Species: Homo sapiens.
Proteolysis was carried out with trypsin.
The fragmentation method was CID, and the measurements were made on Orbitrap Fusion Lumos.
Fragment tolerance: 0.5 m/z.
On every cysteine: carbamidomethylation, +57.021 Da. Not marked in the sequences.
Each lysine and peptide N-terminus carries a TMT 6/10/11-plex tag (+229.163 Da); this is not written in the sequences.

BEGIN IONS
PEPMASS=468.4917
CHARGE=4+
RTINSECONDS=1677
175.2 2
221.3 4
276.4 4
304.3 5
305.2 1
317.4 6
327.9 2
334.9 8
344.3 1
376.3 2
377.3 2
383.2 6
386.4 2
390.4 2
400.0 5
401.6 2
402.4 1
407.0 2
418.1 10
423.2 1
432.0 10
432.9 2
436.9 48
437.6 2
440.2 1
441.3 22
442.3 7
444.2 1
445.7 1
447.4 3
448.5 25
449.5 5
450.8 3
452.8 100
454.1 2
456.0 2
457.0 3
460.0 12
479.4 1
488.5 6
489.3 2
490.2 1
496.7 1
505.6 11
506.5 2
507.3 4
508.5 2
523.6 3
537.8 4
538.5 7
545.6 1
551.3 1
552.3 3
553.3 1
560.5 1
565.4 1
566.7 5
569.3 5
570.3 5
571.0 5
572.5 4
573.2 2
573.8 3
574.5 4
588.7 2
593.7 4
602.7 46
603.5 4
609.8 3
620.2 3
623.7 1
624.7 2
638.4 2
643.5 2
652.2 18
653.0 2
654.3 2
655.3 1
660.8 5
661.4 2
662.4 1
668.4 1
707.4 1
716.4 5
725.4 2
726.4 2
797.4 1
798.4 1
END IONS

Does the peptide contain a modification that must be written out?
Yes, specifically oxidation on M3.

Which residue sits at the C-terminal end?
It is arginine (R).

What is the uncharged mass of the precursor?
Evaluating 4 × (m/z − 1.00728) gives 1869.938 Da.

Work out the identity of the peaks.
y1+ +R = 175.2, y2+ +E = 304.3, y3+ +H = 441.3, y4+ +Q = 569.3, y7++ +VEV = 448.5, y8++ +L = 505.6, b2+ +NY = 507.3, b4+ +M(ox)A = 725.4, b5++ +H = 432.0, b8++ +LVE = 602.7, b9++ +V = 652.2, y3+ isotope = 442.3

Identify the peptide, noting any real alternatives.
- NYM(ox)AHLVEVQHER (very high)

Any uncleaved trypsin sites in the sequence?
There are none.

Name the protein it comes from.
Integrator complex subunit 1 (INTS1, Q8N201), residues 1284 to 1296.

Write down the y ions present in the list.
y1, y2, y3, y4, y7 and y8.